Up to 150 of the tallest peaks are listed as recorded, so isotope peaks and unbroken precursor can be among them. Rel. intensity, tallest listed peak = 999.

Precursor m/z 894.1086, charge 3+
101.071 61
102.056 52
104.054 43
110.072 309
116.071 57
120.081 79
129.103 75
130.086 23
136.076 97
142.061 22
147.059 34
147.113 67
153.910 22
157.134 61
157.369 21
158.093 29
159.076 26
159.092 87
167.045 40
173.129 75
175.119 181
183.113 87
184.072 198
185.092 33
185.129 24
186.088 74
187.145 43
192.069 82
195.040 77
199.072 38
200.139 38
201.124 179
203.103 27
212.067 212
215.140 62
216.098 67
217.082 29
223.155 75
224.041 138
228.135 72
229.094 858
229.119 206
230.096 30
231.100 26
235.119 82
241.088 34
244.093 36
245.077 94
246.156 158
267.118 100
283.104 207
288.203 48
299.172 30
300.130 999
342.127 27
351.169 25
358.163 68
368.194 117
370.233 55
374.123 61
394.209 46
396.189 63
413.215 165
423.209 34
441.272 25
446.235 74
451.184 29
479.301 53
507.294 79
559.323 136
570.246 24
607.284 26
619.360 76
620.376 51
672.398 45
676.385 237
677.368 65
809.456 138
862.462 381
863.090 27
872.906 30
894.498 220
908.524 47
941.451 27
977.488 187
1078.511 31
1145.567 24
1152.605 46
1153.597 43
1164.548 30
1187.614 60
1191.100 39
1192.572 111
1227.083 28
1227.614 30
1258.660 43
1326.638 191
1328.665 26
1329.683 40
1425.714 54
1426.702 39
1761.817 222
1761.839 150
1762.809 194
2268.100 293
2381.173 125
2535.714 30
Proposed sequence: NNAILELHPGAGGTE(me)SQDWGSMLLR (0.50); or NNAILE(me)LHPGAGGTESQDWGSMLLR (0.35)
The fragments leave the site open.
Protein: Peptide chain release factor 2 (prfB, P28367); Species: Bacillus subtilis; Measured neutral mass: 2679.304 Da
Annotation (best match): immonium Q = 101.071, immonium E = 102.056, immonium M = 104.054, immonium H = 110.072, int(AI-CO) = 157.134, y1-NH3+ = 158.093, int(GT) = 159.076, immonium W = 159.092, y1+ = 175.119, int(AI) = 185.129, int(NA) = 186.088, int(E(me)S-CO) = 203.103, b2-NH3+ = 212.067, int(SQ) = 216.098, b2+ = 229.094, b2+ isotope = 230.096, int(E(me)S) = 231.100, int(HP) = 235.119, int(QD) = 244.093, b3-NH3+ = 283.104, y2+ = 288.203, int(NAI) = 299.172, b3+ = 300.130, b4-NH3+ = 396.189, b4+ = 413.215, y5+ = 619.360, y6+ = 676.385, y7+ = 862.462, y8+ = 977.488, b12+ = 1187.614, y22++ = 1191.100, y10+ = 1192.572, b13-NH3+ = 1227.614, b14-NH3+ = 1328.665, y21+ = 2268.100, y22+ = 2381.173

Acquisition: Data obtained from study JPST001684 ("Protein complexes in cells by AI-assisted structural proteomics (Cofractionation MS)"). Species: Bacillus subtilis subsp. subtilis str. 168. Sample conditions: strain: 168. The digest was prepared with trypsin. What were the spectra measured on? Q Exactive.